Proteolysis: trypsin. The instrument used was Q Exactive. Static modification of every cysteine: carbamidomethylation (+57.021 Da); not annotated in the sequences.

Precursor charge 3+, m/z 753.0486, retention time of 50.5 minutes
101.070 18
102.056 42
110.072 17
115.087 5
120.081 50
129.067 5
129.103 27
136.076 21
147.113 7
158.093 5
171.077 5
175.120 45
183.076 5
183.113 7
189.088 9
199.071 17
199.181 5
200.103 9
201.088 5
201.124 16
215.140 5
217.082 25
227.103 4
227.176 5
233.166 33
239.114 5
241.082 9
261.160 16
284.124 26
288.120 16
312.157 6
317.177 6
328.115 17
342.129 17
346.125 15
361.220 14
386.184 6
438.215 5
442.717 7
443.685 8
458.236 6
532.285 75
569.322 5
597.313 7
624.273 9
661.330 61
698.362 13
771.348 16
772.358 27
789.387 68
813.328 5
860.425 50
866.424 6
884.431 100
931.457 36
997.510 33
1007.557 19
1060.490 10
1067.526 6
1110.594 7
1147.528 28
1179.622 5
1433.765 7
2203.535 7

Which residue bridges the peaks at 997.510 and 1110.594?
gap=113.084; residue=leucine or isoleucine (L/I); residue mass=113.084

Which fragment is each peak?
y1 at 175.120, y3 at 361.220, y5 at 532.285, y6 at 661.330, y7 at 789.387, y8 at 860.425, y9 at 931.457, y10 at 1060.490, y11 at 1147.528, b2 at 261.160, b5 at 597.313, b6 at 698.362, b8 at 884.431, b8^2+ at 442.717, b9 at 997.510, b10 at 1110.594, y1-NH3 at 158.093, y4-NH3 at 458.236, y7-NH3 at 772.358, y7-H2O^2+ at 386.184, b8-H2O at 866.424, b11-H2O at 1179.622, a2 at 233.166, a5 at 569.322, internal-EA-H2O at 183.076, internal-LS-H2O at 183.113, internal-SE-CO at 189.088, internal-SE-H2O at 199.071, internal-IL-CO at 199.181, internal-AQ at 200.103, internal-EA at 201.088, internal-LS at 201.124, internal-SE at 217.082, internal-IL at 227.176, internal-HT at 239.114, internal-TGE at 288.120, imm. Q at 101.070, imm. E at 102.056, imm. H at 110.072, imm. F at 120.081

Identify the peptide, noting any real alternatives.
  IFAQHTGEILSEAAQEGNSVR | 99%